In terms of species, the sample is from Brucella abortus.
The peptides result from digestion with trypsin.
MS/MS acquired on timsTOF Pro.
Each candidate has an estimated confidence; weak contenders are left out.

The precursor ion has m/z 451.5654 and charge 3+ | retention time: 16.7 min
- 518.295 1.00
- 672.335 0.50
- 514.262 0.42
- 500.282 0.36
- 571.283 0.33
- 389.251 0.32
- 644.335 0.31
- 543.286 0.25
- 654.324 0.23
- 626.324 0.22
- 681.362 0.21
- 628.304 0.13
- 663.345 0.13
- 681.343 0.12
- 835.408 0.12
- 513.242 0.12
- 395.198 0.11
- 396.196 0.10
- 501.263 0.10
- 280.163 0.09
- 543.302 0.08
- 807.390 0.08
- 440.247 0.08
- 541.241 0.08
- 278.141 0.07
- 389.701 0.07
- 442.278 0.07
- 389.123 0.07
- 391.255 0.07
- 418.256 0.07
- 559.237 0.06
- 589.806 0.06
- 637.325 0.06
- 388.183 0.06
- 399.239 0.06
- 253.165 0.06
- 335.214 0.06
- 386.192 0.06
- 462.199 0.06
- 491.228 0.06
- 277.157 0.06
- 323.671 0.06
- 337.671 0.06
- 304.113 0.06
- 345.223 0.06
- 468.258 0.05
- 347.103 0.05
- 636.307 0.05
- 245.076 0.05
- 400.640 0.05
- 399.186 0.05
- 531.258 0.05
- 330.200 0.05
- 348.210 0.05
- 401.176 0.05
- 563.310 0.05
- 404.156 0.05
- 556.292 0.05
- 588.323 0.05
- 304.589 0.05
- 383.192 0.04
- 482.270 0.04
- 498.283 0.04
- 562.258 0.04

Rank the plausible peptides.
IREN[Deamidated]GTYETIR - secure, 98%

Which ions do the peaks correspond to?
389.251,y3 +TIR
518.295,y4 +E
681.362,y5 +Y
399.239,b3 +IRE
514.262,b4 +N[Deamidated]
571.283,b5 +G
672.335,b6 +T
835.408,b7 +Y
500.282,y4-H2O
501.263,y4-NH3
663.345,y5-H2O
383.192,y6-NH3 2+
253.165,b2-NH3
654.324,b6-H2O
644.335,a6
245.076,int. EN[Deamidated]

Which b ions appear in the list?
b3, b4, b5, b6 and b7.